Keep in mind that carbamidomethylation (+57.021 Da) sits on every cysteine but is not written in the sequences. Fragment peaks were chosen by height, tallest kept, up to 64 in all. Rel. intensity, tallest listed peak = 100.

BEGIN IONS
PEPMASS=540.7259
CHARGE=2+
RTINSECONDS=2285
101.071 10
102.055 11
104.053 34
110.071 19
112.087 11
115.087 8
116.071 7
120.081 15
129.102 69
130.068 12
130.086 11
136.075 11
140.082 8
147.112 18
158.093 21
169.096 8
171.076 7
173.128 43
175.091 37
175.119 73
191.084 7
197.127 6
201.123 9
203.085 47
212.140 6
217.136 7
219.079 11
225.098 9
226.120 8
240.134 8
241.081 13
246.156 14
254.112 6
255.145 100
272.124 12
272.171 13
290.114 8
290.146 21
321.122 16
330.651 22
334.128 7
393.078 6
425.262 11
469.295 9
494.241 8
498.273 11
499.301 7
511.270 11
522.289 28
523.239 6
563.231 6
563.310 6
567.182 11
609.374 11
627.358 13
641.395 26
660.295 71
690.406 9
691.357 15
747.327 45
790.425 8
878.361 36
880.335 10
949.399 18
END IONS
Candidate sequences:
  MAMSPASDDR | 99%
PTMs: none; Calculated monoisotopic mass: 1079.4376 Da; Precursor error: -0.3 ppm; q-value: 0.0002; Protein: Glypican-1 (Gpc1, Q9QZF2); Position in protein: 404-413; Protein's organism: Mus musculus
Peak assignments: 175.119 -> y1, 660.295 -> y6, 203.085 -> b2, 747.327 -> y7, 175.091 -> a2, 878.361 -> y8, 104.053 -> imm M, 330.651 -> y6++, 158.093 -> y1-NH3, 290.146 -> y2, 949.399 -> y9, 112.087 -> imm R-NH3, 334.128 -> b3

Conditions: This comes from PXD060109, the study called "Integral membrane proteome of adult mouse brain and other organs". Taxon: Mus musculus. The sample: genotype: wild type; material: heart; extract: integral membrane fraction (carbonate-extracted); time: adult. The protease here was trypsin.